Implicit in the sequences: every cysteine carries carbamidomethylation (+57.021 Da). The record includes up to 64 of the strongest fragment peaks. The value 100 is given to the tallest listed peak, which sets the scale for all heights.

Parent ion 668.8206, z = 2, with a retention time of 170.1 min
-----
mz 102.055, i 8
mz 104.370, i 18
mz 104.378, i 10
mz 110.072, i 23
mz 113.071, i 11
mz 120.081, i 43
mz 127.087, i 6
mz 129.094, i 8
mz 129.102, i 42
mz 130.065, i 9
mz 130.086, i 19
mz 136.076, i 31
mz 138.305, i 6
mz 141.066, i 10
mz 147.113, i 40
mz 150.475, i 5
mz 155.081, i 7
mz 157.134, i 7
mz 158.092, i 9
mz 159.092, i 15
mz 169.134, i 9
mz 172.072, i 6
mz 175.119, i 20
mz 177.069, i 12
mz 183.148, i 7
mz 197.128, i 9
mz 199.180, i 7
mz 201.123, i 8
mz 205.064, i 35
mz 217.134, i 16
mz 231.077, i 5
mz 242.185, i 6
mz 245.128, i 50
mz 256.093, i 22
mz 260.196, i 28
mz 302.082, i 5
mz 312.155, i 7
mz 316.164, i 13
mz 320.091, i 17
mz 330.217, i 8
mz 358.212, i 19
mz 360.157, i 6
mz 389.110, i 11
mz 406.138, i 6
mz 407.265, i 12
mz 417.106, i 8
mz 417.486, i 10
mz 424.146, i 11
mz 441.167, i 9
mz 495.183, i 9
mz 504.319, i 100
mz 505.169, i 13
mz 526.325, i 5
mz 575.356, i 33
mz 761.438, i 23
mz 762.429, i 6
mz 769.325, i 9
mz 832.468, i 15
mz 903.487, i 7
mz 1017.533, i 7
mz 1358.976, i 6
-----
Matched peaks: F immonium 120.081, y1-H2O 129.102, y1-NH3 130.086, b2-CH4SO 141.066, y1 147.113, W immonium 159.092, a2 177.069, b2 205.064, int(PF-CO) 217.134, y2-H2O 242.185, int(PF) 245.128, b3-CH4SO 256.093, y2 260.196, b3-H2O 302.082, int(APF) 316.164, b3 320.091, int(PFI) 358.212, y3 407.265, b4-NH3 417.106, y4 504.319, b5 505.169, y5 575.356, y6 761.438, b8-CH4SO 769.325, y7 832.468, y9 1017.533
Likeliest peptide: M[Oxidation]GDNAAWAPFIK
ID confidence: very strong
Monoisotopic mass: 1335.6282 Da
Protein: Cytochrome C (L490_4407, A0ABR4RQ48)
Location: 107-118
Taxon: Bordetella bronchiseptica
Observed mass: 1335.627 Da

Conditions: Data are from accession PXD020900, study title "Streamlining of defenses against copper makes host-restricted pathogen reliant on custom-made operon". In terms of species, the sample is from Bordetella bronchiseptica. Enzyme: trypsin. Instrument = Q Exactive.